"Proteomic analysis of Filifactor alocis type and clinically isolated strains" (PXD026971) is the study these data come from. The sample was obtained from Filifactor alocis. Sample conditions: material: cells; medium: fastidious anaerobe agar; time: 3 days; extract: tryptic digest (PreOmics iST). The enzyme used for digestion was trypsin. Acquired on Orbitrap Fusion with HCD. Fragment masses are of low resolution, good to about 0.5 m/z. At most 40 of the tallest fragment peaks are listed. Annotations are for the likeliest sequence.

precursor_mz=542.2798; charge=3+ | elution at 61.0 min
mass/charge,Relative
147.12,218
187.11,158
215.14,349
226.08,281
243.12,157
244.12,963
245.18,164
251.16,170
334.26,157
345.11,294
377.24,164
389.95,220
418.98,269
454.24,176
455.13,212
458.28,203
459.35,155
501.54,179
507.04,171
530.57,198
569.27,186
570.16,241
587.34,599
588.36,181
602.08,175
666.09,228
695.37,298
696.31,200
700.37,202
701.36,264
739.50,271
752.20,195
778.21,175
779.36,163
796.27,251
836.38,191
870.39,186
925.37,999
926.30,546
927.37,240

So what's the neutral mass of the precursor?
Neutral mass = 3 × (m/z − 1.00728) = 1623.818 Da.

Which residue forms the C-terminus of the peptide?
Lysine (K)

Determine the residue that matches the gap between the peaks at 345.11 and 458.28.
The spacing of 113.17 matches leucine or isoleucine (L/I), whose residue mass is 113.08.

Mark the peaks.
y1 (147.12) | y2-H2O or b3 2+ (226.08) | y2 (244.12) | y3 (345.11) | b7-H2O 2+ (454.24) | y4 (458.28) | y9 2+ (530.57) | y5-H2O (569.27) | y5 (587.34) | y5 13C (588.36) | y11 2+ (666.09) | b5 (695.37) | y6 (700.37) | y12 2+ (739.50) | b6 (796.27) | b7 (925.37) | b7 13C (926.30)

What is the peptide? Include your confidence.
FFRDETEIELTPK [high, 99%]

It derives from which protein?
Stage 0 sporulation protein A homolog (HMPREF0389_00383, D6GS27), residues 144 to 156.

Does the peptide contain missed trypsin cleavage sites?
Yes; the enzyme missed 1, after R3.